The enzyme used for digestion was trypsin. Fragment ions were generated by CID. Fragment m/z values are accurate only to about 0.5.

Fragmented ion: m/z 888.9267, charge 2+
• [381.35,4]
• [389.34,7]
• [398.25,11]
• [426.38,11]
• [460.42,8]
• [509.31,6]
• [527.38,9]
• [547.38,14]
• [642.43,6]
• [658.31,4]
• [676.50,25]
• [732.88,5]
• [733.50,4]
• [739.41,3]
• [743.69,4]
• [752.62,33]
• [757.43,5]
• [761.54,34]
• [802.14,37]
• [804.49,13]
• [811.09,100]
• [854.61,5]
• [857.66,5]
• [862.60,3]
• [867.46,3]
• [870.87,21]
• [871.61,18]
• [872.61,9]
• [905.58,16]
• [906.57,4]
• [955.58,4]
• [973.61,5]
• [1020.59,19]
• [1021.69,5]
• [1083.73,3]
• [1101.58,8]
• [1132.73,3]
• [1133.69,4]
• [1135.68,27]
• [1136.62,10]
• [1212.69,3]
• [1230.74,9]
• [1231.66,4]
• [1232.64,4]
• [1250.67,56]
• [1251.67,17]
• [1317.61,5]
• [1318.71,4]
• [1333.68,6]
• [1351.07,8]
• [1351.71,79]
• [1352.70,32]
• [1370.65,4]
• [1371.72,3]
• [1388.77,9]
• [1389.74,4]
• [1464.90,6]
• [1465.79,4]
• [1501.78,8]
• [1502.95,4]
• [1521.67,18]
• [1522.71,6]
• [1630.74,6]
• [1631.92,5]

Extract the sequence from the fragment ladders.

In neutral form, the 2+ precursor at m/z 888.9267 has a mass of 1775.839 Da.

y ions in order from the C-terminus, measured from water plus a proton (19.018):
y? 389.34: +370.32 = an unassigned stretch
y? 460.42: +71.08 = A
y? 547.38: +86.96 = S
y? 676.50: +129.12 = E
y? 804.49: +127.99 = K/Q
y? 905.58: +101.09 = T
y? 1020.59: +115.01 = D
y? 1135.68: +115.09 = D
y? 1250.67: +114.99 = D
y? 1351.71: +101.04 = T
y? 1464.90: +113.19 = L/I
y? 1521.67: +56.77 = G
Between the last y ion and the whole peptide (MH+): 255.18 = a gap that fits R + V (order open)

b ladder, read from the N-terminal end, beginning with a proton (1.007):
b? 426.38: +425.37 = an unassigned stretch
b? 527.38: +101.00 = T
b? 642.43: +115.05 = D
b? 757.43: +115.00 = D
b? 973.61: +216.18 = a gap that fits C + L/I, or D + T, or E + S (order open)
b? 1101.58: +127.97 = K/Q
b? 1230.74: +129.16 = E
b? 1317.61: +86.87 = S
b? 1388.77: +71.16 = A
b? 1501.78: +113.01 = L/I
b? 1630.74: +128.96 = E
The gap from the last b ion to the whole peptide (MH+, less water) is 128.10, which corresponds to K/Q

These steps get as far as (255.18 Da)GLTDDDT(K/Q)ESALE(K/Q), leaving the gaps open. Leu and Ile weigh the same, so both are written L.

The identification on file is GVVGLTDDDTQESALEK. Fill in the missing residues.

255.18 Da is GVV, whose residues add up to 255.158.
The peptide's calculated mass is 1775.843 Da.

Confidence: 99%
Ions assigned: 389.34 y3, 460.42 y4, 547.38 y5, 676.50 y6, 804.49 y7, 905.58 y8, 1020.59 y9, 1135.68 y10, 1250.67 y11, 1351.71 y12, 1464.90 y13, 732.88 y13^2, 1521.67 y14, 761.54 y14^2, 811.09 y15^2, 426.38 b5, 527.38 b6, 642.43 b7, 757.43 b8, 973.61 b10, 1101.58 b11, 1230.74 b12, 1317.61 b13, 1388.77 b14, 1501.78 b15, 1630.74 b16, 1232.64 y11-H2O, 1333.68 y12-H2O, 752.62 y14-H2O^2, 802.14 y15-H2O^2, 509.31 b6-H2O, 739.41 b8-H2O, 854.61 b9-H2O, 955.58 b10-H2O, 1083.73 b11-H2O, 1212.69 b12-H2O, 1370.65 b14-H2O, 398.25 a5, 906.57 y8 M+1, 1021.69 y9 M+1, 1136.62 y10 M+1, 1231.66 b12 M+1, 1251.67 y11 M+1, 1318.71 b13 M+1, 1352.70 y12 M+1, 1389.74 b14 M+1, 1465.79 y13 M+1, 1502.95 b15 M+1, 1522.71 y14 M+1, 1631.92 b16 M+1